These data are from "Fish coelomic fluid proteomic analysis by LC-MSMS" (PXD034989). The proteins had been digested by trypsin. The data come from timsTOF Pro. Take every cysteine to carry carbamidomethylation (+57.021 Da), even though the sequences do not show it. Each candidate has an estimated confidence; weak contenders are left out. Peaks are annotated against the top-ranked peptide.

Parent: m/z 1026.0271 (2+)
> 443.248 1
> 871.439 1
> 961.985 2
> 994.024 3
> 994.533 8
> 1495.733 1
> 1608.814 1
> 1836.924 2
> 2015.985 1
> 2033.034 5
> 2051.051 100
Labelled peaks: 871.44 (y8) | 1495.73 (y14) | 1608.81 (y15) | 1836.92 (y17) | 443.25 (b4) | 2051.05 (parent)
Interpretation: TIEVIGSTELHNAVM(ox)HGVK [tentative, 60%]
Neutral mass: 2050.040 Da